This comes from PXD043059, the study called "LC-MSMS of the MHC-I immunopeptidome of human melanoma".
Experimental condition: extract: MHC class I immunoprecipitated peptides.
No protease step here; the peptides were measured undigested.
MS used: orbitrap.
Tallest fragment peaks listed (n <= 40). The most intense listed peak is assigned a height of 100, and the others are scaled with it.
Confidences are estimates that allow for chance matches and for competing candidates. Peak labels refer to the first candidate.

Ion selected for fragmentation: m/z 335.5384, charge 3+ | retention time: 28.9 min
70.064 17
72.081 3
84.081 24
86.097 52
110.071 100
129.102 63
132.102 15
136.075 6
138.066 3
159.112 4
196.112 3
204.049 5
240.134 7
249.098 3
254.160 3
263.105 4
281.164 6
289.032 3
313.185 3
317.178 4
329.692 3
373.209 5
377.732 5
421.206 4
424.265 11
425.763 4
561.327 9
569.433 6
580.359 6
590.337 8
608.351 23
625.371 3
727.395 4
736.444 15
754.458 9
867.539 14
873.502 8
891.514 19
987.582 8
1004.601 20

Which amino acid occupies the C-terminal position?
Residue: leucine or isoleucine (L/I).

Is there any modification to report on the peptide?
No.

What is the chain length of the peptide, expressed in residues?
It contains 9 residues.

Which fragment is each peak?
132.102 -> y1 +L; 867.539 -> y8; 196.112 -> b3(2+) +HPR; 561.327 -> b5 +VA; 281.164 -> b5(2+); 329.692 -> b6(2+) +P; 373.209 -> b7(2+) +S; 873.502 -> b8 +K; 425.763 -> y8-NH3(2+); 727.395 -> b7-H2O; 1004.601 -> parent; 254.160 -> int. PR; 313.185 -> int. PSK; 424.265 -> int. PRVA; 608.351 -> int. PRVAPS; 70.064 -> immonium P; 72.081 -> immonium V; 84.081 -> immonium K-NH3; 86.097 -> immonium L/I; 110.071 -> immonium H

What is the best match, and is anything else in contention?
HPRVAPSKL, probability 0.99

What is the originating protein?
Negative elongation factor B (NELFB, Q8WX92), residues 512 to 520.

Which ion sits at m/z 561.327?
m/z 561.327, ion b5, the first 5 residues (HPRVA), charge 1+.

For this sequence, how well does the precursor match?
By calculation the m/z is 335.5382, which means an error of +0.7 ppm.

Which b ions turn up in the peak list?
b3, b5, b6, b7 and b8.